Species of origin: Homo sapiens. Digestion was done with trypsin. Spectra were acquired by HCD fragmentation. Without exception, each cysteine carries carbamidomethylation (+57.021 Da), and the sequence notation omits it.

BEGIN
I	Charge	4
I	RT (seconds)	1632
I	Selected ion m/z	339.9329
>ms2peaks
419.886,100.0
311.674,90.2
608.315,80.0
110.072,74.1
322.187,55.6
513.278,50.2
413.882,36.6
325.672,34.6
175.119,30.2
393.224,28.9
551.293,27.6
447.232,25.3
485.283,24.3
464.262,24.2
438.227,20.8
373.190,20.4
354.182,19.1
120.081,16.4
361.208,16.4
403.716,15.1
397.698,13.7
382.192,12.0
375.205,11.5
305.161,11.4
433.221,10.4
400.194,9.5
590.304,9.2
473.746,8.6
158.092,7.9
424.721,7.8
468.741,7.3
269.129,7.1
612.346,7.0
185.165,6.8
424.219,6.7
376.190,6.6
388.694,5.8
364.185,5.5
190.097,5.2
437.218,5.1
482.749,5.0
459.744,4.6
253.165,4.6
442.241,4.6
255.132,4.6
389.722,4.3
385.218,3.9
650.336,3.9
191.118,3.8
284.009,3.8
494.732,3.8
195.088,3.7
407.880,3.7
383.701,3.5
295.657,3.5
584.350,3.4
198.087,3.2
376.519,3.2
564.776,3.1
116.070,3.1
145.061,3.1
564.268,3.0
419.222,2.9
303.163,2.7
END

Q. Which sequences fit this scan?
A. VLRDGAHGSAAFR
Assignment confidence: confident

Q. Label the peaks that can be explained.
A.
175.12 y1
322.19 y2
393.22 y3
464.26 y4
551.29 y5
608.32 y6
373.19 y7²⁺
437.22 y9²⁺
494.73 y10²⁺
382.19 y11³⁺
419.89 y12³⁺
612.35 b6
375.21 b7²⁺
403.72 b8²⁺
447.23 b9²⁺
482.75 b10²⁺
158.09 y1-NH3
305.16 y2-NH3
590.30 y6-H2O
295.66 y6-H2O²⁺
364.19 y7-H2O²⁺
400.19 y8-NH3²⁺
564.27 y11-NH3²⁺
438.23 b9-H2O²⁺
473.75 b10-H2O²⁺
185.17 a2
584.35 a6
145.06 int GS
195.09 int HG
385.22 int LRD
442.24 int LRDG
110.07 H immonium
120.08 F immonium

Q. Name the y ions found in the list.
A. y1, y2, y3, y4, y5, y6, y7, y9, y10, y11 and y12.